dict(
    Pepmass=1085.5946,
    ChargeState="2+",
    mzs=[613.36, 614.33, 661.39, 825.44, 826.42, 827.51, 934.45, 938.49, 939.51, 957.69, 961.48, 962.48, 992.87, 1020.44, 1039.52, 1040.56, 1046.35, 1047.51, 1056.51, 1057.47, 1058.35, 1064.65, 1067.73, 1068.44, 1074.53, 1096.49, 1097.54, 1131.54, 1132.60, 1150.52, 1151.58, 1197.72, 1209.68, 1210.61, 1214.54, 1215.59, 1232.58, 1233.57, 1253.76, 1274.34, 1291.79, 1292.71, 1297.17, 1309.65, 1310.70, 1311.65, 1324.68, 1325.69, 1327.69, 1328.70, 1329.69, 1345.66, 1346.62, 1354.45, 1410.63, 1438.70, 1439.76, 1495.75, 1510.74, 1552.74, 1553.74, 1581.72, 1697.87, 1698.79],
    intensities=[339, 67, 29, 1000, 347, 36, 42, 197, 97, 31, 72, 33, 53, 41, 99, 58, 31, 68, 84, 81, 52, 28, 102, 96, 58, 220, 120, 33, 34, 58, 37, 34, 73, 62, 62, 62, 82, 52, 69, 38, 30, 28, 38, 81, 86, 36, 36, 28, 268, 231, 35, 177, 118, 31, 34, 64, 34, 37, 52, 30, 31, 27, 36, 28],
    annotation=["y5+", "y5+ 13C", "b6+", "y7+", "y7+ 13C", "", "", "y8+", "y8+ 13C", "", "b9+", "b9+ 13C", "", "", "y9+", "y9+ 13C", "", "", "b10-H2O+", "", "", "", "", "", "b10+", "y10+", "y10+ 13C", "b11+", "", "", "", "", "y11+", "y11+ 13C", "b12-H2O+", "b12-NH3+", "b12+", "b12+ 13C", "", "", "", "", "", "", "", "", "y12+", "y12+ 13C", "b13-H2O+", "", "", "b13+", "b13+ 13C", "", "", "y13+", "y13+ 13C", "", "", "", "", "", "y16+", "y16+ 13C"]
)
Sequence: VLFISTANDIGTIPDPLLDR
Chance of being right: 99%
Elemental formula: C98H160N24O31
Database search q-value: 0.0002

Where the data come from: Sample organism: Magallana gigas. Recorded for this sample: material: gill mitochondria; extract: phosphoprotein-enriched mitochondrial proteins. Enzyme used for proteolysis: trypsin. Fragment m/z values are accurate only to about 0.5.